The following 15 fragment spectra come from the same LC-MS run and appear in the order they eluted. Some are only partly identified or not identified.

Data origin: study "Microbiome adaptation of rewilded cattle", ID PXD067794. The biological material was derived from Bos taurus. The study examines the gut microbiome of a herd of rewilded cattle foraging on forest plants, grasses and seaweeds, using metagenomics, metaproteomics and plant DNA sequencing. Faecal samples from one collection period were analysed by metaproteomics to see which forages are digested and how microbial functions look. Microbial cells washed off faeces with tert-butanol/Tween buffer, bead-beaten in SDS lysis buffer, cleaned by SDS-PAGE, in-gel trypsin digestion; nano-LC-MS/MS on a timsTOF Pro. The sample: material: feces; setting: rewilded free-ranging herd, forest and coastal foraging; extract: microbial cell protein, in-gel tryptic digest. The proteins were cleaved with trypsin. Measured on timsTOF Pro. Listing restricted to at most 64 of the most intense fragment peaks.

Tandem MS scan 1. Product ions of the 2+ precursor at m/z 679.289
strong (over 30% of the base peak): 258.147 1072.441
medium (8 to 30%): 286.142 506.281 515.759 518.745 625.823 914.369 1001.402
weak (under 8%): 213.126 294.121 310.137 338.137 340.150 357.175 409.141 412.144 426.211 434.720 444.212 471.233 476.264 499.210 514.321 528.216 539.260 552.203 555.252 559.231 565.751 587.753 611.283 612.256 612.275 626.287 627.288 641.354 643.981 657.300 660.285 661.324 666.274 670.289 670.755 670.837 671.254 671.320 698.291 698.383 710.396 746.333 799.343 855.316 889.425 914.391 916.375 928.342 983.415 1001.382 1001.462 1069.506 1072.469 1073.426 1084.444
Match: (cam)-DIASDTSGDYEK (very low, 35%); alternatively other (moderate, 65%)
Matched peaks: a_2 (258.147); b_2 (286.142); b_3 (357.175); b_4 (444.212); y_10-NH3++ (528.216); b_5 (559.231); b_6 (660.285); precursor-H2O++ (670.289); y_6 (698.291); y_7 (799.343); y_8 (914.369); y_9 (1001.402); y_10 (1072.441)

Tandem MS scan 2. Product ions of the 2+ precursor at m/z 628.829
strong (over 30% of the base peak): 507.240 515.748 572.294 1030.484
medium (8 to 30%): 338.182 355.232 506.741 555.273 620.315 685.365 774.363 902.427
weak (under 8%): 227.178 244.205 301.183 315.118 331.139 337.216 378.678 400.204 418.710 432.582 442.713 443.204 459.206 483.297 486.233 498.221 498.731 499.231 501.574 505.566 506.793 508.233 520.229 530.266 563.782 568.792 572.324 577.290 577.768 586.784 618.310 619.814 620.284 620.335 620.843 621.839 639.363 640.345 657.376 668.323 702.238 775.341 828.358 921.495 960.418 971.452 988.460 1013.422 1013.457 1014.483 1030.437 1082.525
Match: IIQQW(ox)PHYR (high, 90%)
Share of listed intensity explained: 74%
Backbone bonds with an ion: 6 of 8
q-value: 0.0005
Matched peaks: b_2 (227.178); int QW(ox) (331.139); y_2 (338.182); b_3 (355.232); y_6-NH3++ (443.204); b_4 (483.297); y_7-NH3++ (507.240); y_7++ (515.748); y_4-NH3 (555.273); y_8-NH3++ (563.782); y_4 (572.294); precursor-H2O++ (619.814); precursor-NH3++ (620.315); a_5 (657.376); b_5 (685.365); y_5 (774.363); y_6 (902.427); y_7-NH3 (1013.457); y_7 (1030.484); b_8 (1082.525)

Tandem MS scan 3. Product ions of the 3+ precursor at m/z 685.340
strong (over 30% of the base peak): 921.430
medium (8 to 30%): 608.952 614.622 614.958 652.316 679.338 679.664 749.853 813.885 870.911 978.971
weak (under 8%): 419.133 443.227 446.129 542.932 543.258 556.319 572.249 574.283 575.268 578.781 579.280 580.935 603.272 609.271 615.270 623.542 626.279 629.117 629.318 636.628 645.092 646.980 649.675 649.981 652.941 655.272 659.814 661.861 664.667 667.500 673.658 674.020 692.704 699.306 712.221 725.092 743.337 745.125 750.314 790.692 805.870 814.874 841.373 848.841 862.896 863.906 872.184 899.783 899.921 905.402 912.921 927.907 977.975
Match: VITNQENVYQ(deam)NNTGRFR (very low, 35%); alternatively VITNQENVYQNN(deam)TGRFR (very low, 25%); alternatively VITNQENVYQN(deam)NTGRFR (very low, 25%); alternatively other (very low, 15%)
Matched peaks, assuming the first: b_5 (556.319); y_9++ (578.781); y_9++ 13C (579.280); y_15+++ (614.622); y_15+++ 13C (614.958); y_16+++ (652.316); precursor-H2O+++ (679.338); precursor-NH3+++ (679.664); y_12++ (749.853); y_13++ (813.885); y_14++ (870.911); y_15-NH3++ (912.921); y_15++ (921.430); y_16++ (977.975)

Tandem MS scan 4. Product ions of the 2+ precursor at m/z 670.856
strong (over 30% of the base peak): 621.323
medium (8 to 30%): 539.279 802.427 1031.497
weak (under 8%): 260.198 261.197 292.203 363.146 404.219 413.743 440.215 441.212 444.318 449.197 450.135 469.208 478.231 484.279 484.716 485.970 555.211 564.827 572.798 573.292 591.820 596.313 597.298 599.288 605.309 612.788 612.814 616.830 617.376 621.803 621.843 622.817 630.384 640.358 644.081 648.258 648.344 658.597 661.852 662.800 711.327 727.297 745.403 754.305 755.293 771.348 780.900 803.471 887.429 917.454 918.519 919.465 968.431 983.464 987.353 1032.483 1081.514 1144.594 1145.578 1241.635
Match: VPINDGN(deam)GEAILK (very high, 99%)
Share of listed intensity explained: 68%
Backbone bonds with an ion: 10 of 12
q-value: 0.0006
Matched peaks: y_2 (260.198); b_3-H2O (292.203); int PIND (440.215); y_4 (444.318); b_5 (539.279); y_11++ (572.798); b_6 (596.313); y_12-NH3++ (612.814); y_12++ (621.323); y_6 (630.384); precursor-H2O++ (661.852); b_7 (711.327); y_7 (745.403); y_8 (802.427); y_9 (917.454); b_10 (968.431); y_10 (1031.497); b_11 (1081.514); y_11 (1144.594); y_12 (1241.635)

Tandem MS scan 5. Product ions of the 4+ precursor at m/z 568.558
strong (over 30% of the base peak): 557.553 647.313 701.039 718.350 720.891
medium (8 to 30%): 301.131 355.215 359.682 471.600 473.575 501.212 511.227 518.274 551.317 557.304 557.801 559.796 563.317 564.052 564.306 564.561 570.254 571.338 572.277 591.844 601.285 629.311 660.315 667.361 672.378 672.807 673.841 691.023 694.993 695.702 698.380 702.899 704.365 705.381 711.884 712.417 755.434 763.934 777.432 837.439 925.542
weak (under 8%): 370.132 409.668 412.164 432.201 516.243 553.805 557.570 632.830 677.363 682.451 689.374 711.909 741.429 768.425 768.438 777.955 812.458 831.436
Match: (cam)-LTARLEALKEGGGSLAEYHAK (moderate, 65%); alternatively other (very low, 35%)
Matched peaks: int YH (301.131); y_3 (355.215); y_6++ (359.682); int AEYH (501.212); y_4 (518.274); precursor-H2O++++ (564.052); precursor-NH3++++ (564.306); precursor-NH3++++ 13C (564.561); b_10++ (591.844); y_12-NH3++ (601.285); y_5-H2O (629.311); y_5 (647.313); y_19+++ (667.361); y_13++ (673.841); y_20+++ (701.039); b_14-H2O++ (711.884); y_6 (718.350); b_14++ (720.891); b_6 (741.429); b_15-H2O++ (768.425); b_15++ (777.432); b_7 (812.458); y_7 (831.436); b_8 (925.542)

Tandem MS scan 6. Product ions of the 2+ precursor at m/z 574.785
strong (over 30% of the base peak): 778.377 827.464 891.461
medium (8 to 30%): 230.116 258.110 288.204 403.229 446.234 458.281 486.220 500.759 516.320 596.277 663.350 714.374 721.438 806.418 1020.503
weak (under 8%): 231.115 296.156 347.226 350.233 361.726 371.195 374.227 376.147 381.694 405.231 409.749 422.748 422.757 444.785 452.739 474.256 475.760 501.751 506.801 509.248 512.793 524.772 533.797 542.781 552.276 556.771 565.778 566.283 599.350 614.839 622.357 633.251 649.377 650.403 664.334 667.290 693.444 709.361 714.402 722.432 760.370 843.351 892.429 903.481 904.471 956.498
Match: (cam)-AEIDM(ox)LDIR (high, 85%); alternatively other (very low, 15%)
Share of listed intensity explained: 66%
Backbone bonds with an ion: 7 of 8
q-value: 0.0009
Matched peaks: a_2 (230.116); b_2 (258.110); y_2 (288.204); b_3 (371.195); y_3 (403.229); y_7++ (446.234); b_4 (486.220); y_8-H2O++ (501.751); y_4 (516.320); precursor-H2O++ (565.778); y_5-CH4SO (599.350); b_5 (633.251); y_5 (663.350); y_6-CH4SO (714.374); y_6-H2O (760.370); y_6 (778.377); y_7-CH4SO (827.464); b_7-H2O (843.351); y_7 (891.461); y_8 (1020.503)

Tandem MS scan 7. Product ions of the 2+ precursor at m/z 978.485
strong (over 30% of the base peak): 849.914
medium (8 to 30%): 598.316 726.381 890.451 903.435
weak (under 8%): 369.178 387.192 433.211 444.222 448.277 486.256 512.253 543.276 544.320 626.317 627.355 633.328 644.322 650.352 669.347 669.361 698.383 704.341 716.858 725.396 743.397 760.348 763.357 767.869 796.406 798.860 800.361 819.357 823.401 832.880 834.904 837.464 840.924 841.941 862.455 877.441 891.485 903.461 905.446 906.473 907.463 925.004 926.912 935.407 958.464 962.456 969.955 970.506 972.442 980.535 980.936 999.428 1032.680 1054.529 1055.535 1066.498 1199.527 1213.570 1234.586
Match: (cam)-SIPTSTVFYPSDGVATEK (low, 40%); alternatively other (low, 60%)
Matched peaks: int PTSTV (486.256); b_5 (543.276); b_6-H2O (626.317); b_6 (644.322); b_7-H2O (725.396); b_7 (743.397); y_16-H2O++ (840.924); y_16++ (849.914); b_8 (890.451); y_9 (903.435); y_17++ (906.473); precursor-NH3++ (969.955); y_10 (1066.498); y_11 (1213.570)

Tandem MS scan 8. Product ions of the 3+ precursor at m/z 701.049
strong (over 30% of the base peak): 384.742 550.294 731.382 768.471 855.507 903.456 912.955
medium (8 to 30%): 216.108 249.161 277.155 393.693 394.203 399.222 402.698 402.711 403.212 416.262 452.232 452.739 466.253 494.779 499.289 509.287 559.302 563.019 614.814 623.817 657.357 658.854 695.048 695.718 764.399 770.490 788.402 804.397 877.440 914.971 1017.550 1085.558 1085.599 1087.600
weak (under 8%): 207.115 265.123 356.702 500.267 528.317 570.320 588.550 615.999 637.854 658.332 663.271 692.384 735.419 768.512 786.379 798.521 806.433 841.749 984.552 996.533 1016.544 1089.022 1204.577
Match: (cam)-ALKEASM(ox)VITESPAALQLR (low, 50%); alternatively ALK(cam)EASM(ox)VITESPAALQLR (very low, 15%); alternatively other (very low, 35%)
Matched peaks, assuming the first: b_5-NH3++ (277.155); y_7++ (384.742); b_7-H2O++ (393.693); b_7++ (402.698); y_3 (416.262); b_8++ (452.232); b_4 (499.289); b_9-NH3++ (500.267); b_10-H2O++ (550.294); b_10++ (559.302); b_5 (570.320); b_11-H2O++ (614.814); b_11++ (623.817); b_6 (657.357); b_12-H2O++ (658.332); precursor-H2O+++ (695.048); y_7 (768.471); b_7-H2O (786.379); b_7 (804.397); y_8 (855.507); b_8 (903.456); y_9 (984.552); b_9 (1016.544); y_10 (1085.599)

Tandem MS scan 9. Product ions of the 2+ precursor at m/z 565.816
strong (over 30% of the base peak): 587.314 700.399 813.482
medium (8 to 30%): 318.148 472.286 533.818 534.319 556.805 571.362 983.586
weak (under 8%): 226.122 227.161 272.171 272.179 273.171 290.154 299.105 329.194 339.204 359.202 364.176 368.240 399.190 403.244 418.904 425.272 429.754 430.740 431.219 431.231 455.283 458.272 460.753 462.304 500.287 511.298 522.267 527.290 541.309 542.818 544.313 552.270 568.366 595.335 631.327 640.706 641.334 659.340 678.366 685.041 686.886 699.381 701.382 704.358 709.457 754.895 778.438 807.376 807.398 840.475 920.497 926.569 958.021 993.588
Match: M(ox)AVLLDALP(ox)R (very low, 30%); alternatively other (moderate, 70%)
Matched peaks: a_3 (290.154); b_3 (318.148); b_4 (431.231); y_4 (472.286); precursor-CH4SO++ (533.818); precursor-CH4SO++ 13C (534.319); b_5 (544.313); precursor-H2O++ (556.805); y_5 (587.314); b_6-H2O (641.334); b_6 (659.340); y_6 (700.399); y_7 (813.482); y_9 (983.586)

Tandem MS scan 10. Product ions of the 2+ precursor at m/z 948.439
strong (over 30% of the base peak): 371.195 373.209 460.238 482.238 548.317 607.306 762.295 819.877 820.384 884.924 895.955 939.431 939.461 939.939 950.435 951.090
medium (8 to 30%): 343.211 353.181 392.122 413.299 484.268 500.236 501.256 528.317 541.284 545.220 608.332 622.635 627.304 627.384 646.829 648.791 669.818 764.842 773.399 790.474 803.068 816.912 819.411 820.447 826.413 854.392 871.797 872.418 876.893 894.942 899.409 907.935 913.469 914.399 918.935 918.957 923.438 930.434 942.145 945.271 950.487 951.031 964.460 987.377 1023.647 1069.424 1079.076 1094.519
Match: EQLQ(deam)DM(ox)GLEDLFSPEK (high, 90%); alternatively EQLQDM(ox)GLEDLFSPEK via the M+1 peak (very low, 5%)
Share of listed intensity explained: 29%
Backbone bonds with an ion: 8 of 15
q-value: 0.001
Matched peaks, assuming the first: b_3-H2O (353.181); b_3 (371.195); y_3 (373.209); y_4 (460.238); b_4 (500.236); y_5 (607.306); b_6 (762.295); y_14++ (819.877); b_8-H2O (914.399); precursor-H2O++ (939.431); precursor-H2O++ 13C (939.939); y_8 (964.460)

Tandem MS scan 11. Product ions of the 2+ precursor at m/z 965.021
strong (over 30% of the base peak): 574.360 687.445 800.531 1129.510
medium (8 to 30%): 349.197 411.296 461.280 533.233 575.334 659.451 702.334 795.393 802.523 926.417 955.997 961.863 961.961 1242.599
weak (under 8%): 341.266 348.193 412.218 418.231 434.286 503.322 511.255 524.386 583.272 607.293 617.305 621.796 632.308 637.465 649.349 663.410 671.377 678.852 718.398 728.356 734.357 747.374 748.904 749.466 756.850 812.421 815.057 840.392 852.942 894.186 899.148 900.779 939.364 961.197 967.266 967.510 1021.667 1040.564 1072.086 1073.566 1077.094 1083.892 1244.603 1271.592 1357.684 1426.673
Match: LLIYAILPDGEVVGDS(fo)AR (very low, 35%); alternatively other (moderate, 65%)
Matched peaks: int IYA (348.193); int LIYA (461.280); b_4 (503.322); y_5 (533.233); b_5 (574.360); y_12++ (621.796); y_6 (632.308); a_6 (659.451); b_6 (687.445); y_15++ (795.393); b_7 (800.531); y_11 (1129.510); y_12 (1242.599)

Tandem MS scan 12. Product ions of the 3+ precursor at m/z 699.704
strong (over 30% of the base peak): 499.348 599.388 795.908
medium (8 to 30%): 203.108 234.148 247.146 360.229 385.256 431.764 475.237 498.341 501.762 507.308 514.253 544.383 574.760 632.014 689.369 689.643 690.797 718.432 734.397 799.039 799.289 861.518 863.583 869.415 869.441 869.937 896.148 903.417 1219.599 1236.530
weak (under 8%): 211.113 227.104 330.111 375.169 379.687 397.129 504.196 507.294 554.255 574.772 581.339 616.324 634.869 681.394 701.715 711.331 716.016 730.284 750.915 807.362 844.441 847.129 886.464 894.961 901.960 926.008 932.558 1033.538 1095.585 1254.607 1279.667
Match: VFIFPEQ(deam)SDTAYVTLIPR (high, 90%)
Share of listed intensity explained: 36%
Backbone bonds with an ion: 8 of 17
Matched peaks: b_2 (247.146); b_3 (360.229); y_3 (385.256); y_4 (498.341); b_4 (507.294); y_5 (599.388); y_14++ (795.908); y_7 (861.518); y_15++ (869.441); y_15++ 13C (869.937); y_8 (932.558)

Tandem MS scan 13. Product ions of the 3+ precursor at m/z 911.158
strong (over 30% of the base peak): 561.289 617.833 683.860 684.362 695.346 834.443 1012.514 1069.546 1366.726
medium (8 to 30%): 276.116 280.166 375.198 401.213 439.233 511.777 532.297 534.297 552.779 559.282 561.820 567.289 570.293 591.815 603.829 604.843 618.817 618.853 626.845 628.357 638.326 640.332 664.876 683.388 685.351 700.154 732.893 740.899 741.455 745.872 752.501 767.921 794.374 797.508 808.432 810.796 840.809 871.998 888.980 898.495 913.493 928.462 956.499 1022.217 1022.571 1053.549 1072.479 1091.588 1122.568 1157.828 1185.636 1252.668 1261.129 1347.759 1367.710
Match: APPW(ox)VPAVGFTLLPSLGGFLGAQYTR (very low, 30%); alternatively other (moderate, 70%)
Matched peaks: y_3 (439.233); b_5 (567.289); y_11++ (591.815); y_5 (638.326); y_13++ (683.860); y_13++ 13C (684.362); y_6 (695.346); y_7 (808.432); b_8 (834.443); y_9 (1012.514); y_10 (1069.546); b_12 (1252.668); b_13-H2O (1347.759); y_13 (1366.726)

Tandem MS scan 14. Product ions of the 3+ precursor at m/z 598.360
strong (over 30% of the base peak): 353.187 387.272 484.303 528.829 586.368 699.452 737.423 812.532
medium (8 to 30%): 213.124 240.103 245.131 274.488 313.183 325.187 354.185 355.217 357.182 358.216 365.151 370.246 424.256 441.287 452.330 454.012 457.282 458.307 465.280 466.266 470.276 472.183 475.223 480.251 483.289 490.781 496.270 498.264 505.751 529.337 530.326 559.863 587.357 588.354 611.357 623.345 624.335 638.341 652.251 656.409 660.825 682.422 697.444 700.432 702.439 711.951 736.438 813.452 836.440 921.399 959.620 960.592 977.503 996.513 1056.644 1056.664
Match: Q(deam)QLIPGVPFLLQALVR (low, 60%); alternatively QQLIPGVPFLLQALVR via the M+1 peak (very low, 30%); alternatively QQ(deam)LIPGVPFLLQALVR (very low, 10%)
Matched peaks, assuming the first: int PF (245.131); b_3-H2O (353.187); y_3-NH3 (370.246); y_3 (387.272); y_4-NH3 (441.287); int VPFL (457.282); y_4 (458.307); b_4-H2O (466.266); y_9++ (528.829); y_5 (586.368); int PGVPFL (611.357); b_6 (638.341); y_6-NH3 (682.422); y_6 (699.452); y_13++ (711.951); b_7 (737.423); y_7 (812.532); y_8 (959.620); y_9 (1056.664)

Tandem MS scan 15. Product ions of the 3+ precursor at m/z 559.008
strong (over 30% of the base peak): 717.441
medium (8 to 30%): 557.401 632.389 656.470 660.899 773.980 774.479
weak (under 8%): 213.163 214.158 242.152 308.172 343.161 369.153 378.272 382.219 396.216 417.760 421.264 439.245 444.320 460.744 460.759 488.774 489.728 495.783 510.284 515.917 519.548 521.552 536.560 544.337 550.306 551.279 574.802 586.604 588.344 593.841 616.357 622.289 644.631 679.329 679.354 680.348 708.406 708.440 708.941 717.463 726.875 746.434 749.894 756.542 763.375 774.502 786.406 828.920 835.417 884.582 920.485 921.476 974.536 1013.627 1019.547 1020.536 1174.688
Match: (cam)-ALLGHLEEVVLALLK (moderate, 80%); alternatively other (very low, 20%)
Matched peaks: a_2 (214.158); b_2 (242.152); int LGH (308.172); y_7++ (378.272); y_4 (444.320); b_8++ (460.744); b_9++ (510.284); y_5 (557.401); b_11++ (616.357); y_11++ (632.389); y_6 (656.470); y_12++ (660.899); b_13++ (708.406); y_13-H2O++ (708.440); y_13-H2O++ 13C (708.941); y_13++ (717.441); y_14++ (773.980); y_14++ 13C (774.479); y_8 (884.582); b_8 (920.485); y_9 (1013.627); b_9 (1019.547)